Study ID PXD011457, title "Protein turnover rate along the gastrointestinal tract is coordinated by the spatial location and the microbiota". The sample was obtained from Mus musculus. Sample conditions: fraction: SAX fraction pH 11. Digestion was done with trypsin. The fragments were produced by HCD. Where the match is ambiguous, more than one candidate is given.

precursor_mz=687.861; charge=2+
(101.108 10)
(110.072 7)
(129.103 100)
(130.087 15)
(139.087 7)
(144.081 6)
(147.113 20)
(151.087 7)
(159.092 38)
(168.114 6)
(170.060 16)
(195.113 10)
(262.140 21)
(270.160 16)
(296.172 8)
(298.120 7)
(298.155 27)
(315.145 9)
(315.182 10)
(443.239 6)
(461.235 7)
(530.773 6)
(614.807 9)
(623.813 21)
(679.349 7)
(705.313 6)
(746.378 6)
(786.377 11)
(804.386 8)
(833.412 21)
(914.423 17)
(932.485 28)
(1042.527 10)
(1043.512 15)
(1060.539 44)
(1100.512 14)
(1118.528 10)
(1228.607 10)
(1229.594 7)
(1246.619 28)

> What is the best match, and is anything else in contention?
- KWQVSREAQDK 99%

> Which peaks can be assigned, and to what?
147.113 y1
262.140 y2
461.235 y4
746.378 y6
833.412 y7
932.485 y8
1060.539 y9
530.773 y9^2+
1246.619 y10
623.813 y10^2+
315.182 b2
443.239 b3
1228.607 b10
614.807 b10^2+
129.103 y1-H2O
130.087 y1-NH3
1042.527 y9-H2O
1043.512 y9-NH3
1229.594 y10-NH3
298.155 b2-NH3
101.108 a1
679.349 p-NH3^2+
315.145 int WQ
159.092 Imm-W

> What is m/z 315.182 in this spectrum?
The m/z 315.182 peak is b2, meaning the first 2 residues (KW), charge 1+.